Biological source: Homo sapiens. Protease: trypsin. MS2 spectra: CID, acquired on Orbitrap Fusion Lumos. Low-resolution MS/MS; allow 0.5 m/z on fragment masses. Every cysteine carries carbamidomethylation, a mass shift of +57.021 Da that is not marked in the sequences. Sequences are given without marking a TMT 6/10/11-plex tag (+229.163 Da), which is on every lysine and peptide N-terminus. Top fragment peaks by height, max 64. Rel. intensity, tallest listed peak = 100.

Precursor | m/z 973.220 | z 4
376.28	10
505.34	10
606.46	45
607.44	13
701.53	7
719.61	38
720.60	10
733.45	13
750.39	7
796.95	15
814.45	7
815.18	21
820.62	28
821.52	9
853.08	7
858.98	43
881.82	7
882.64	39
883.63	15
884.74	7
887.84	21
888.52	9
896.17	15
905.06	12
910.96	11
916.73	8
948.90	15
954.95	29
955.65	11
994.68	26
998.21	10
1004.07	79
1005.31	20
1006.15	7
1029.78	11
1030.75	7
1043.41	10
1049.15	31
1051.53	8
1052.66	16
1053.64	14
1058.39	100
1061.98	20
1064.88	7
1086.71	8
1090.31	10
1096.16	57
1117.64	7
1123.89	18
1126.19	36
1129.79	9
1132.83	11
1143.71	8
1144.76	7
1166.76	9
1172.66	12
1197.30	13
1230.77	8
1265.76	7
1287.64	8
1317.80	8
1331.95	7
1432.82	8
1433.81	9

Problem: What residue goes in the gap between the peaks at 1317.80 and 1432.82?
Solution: The match is aspartate (D): gap 115.02, residue mass 115.03.

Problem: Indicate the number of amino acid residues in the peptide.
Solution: A total of 29 residues.

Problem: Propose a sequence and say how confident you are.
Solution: EVCDGWSLANHEYFALQHADSSNFYITEK - 99%

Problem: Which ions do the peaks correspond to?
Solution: y1 (376.28); y2 (505.34); y3 (606.46); y4 (719.61); y5 (882.64); y6 (1029.78); y7 (1143.71); y8 (1230.77); y9 (1317.80); y10 (1432.82); b4 (733.45); b13++ (896.17); b16++ (1061.98); b21+++ (887.84); b22+++ (916.73); y4-H2O (701.53); y3 iso1 (607.44); y4 iso1 (720.60); y5 iso1 (883.63); y6 iso1 (1030.75); y7 iso1 (1144.76)

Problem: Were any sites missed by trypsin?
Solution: None were missed.